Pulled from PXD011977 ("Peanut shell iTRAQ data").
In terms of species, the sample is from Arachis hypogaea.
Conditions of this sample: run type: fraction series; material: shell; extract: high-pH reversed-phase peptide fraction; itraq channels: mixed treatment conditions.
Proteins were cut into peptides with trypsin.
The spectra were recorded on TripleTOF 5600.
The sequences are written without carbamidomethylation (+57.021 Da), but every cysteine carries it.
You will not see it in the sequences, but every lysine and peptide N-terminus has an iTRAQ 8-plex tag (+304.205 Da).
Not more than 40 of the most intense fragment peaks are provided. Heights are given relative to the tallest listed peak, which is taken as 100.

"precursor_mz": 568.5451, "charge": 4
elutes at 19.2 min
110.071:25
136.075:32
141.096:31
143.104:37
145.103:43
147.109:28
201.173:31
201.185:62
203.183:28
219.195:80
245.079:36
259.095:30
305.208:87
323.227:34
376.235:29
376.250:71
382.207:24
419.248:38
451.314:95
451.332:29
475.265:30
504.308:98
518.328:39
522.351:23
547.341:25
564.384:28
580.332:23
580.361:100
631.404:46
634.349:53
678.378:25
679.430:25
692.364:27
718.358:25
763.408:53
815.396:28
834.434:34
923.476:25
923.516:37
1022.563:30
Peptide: AQMGAADSNVVDEVEK (99%)
PTMs: only the fixed ones
Chemical formula: C81[13C]14H159N25[15N]2O34S
Calculated monoisotopic mass: 2270.1674 Da
Precursor mass error: -7.1 ppm
Share of listed intensity explained: 32%
Bonds covered: 9 of 15
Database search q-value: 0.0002
Measured neutral mass: 2270.151 Da
Residues whose order the peaks leave open: M3-G4, D7-V10, V11-E13
Peak annotations:
y(1)+: 451.314
y(2)+: 580.361
y(3)+: 679.430
y(6)+: 1022.563
b(1)+: 376.250
b(2)+: 504.308
b(4)+: 692.364
b(5)+: 763.408
b(6)+: 834.434